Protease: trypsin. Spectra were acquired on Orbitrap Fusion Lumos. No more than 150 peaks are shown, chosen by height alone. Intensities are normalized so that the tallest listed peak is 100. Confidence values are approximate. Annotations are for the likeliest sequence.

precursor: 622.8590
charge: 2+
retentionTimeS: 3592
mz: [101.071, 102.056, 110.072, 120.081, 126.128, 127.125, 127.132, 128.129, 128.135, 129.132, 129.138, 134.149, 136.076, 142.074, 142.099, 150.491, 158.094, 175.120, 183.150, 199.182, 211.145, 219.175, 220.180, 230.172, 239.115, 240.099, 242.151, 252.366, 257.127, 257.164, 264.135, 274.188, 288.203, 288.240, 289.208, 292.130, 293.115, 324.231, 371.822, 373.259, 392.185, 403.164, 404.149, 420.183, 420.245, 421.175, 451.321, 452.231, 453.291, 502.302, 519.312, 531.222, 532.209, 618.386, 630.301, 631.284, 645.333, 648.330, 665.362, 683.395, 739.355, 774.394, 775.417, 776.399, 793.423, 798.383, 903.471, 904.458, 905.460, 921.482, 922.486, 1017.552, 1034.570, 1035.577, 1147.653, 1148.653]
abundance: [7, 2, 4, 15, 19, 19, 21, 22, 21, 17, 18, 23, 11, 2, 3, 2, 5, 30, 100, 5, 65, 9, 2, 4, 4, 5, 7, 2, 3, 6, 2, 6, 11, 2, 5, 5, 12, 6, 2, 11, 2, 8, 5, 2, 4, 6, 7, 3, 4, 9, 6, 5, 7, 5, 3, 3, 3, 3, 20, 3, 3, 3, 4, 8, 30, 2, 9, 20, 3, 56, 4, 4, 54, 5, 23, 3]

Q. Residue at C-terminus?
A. Arginine [R].

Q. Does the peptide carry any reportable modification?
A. Modifications to report: none.

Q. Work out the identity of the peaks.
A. y1 175.120, y2 274.188, y3 373.259, y4 502.302, y5 665.362, y6 793.423, y7 921.482, y8 1034.570, y9 1147.653, b2 211.145, b3 324.231, y1-NH3 158.094, y2-NH3 257.164, y6-H2O 775.417, y6-NH3 776.399, y7-H2O 903.471, y7-NH3 904.458, y8-NH3 1017.552, a2 183.150, internal IQ 242.151, internal QQ 257.127, internal QY-CO 264.135, internal QY 292.130, internal YE 293.115, internal YEV 392.185, internal QYE-H2O 403.164, internal QYE 421.175, immonium Q 101.071, immonium E 102.056, immonium Y 136.076, y7-NH3 isotope 905.460, y7 isotope 922.486, y8 isotope 1035.577, y9 isotope 1148.653

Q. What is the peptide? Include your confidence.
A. PLIQQYEVVR, 99%

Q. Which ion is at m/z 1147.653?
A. The peak at m/z 1147.653 is the ion y9, which here means the last 9 residues (LIQQYEVVR), charge 1+.

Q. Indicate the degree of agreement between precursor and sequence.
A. Theoretical m/z = 622.8535, thus error = +8.8 ppm.

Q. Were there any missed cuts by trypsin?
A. None.

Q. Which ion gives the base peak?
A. Peak m/z 183.150 -> a2: the first 2 residues (PL), charge 1+, minus CO.